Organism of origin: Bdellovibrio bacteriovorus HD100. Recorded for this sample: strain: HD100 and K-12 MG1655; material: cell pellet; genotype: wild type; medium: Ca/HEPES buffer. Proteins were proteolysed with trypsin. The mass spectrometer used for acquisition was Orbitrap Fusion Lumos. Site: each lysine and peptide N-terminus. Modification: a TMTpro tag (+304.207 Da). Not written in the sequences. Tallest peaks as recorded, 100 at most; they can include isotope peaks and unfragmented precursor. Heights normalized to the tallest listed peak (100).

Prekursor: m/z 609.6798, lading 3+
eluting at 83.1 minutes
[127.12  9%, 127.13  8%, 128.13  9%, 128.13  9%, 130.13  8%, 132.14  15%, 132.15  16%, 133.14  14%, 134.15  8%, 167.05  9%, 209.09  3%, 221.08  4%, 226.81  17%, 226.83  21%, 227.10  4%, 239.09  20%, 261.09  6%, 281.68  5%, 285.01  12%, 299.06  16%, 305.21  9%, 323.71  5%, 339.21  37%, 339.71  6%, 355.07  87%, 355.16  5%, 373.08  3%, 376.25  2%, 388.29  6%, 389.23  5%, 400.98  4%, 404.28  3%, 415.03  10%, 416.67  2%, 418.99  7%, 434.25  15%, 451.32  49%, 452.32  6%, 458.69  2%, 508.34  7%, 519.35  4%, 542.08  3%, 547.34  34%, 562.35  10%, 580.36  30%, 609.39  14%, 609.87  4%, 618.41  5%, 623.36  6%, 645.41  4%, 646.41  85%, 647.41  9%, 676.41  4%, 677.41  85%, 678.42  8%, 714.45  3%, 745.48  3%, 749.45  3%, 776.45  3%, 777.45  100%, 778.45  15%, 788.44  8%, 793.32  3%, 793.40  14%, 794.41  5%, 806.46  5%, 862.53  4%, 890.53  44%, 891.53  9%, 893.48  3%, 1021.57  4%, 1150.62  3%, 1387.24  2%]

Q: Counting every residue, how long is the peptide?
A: Residues: 10.

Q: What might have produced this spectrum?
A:
  EIVMLMEPEK	0.99

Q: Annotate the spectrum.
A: 127.12 = tag reporter, 127.13 = tag reporter, 128.13 = tag reporter, 128.13 = tag reporter, 130.13 = tag reporter, 132.14 = tag reporter, 132.15 = tag reporter, 133.14 = tag reporter, 134.15 = tag reporter, 209.09 = EP-H2O internal, 227.10 = EP internal, 261.09 = ME internal, 281.68 = y2-H2O++, 305.21 = whole tag, 339.21 = y3++, 339.71 = y3++ iso1, 434.25 = b1+, 451.32 = y1+, 452.32 = y1+ iso1, 519.35 = a2+, 547.34 = b2+, 562.35 = y2-H2O+, 580.36 = y2+, 618.41 = a3+, 646.41 = b3+, 647.41 = b3+ iso1, 677.41 = y3+, 678.42 = y3+ iso1, 749.45 = a4+, 777.45 = b4+, 778.45 = b4+ iso1, 788.44 = y4-H2O+, 806.46 = y4+, 862.53 = a5+, 890.53 = b5+, 891.53 = b5+ iso1, 1021.57 = b6+, 1150.62 = b7+

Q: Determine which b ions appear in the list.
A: b1, b2, b3, b4, b5, b6 and b7.

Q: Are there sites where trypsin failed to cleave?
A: No.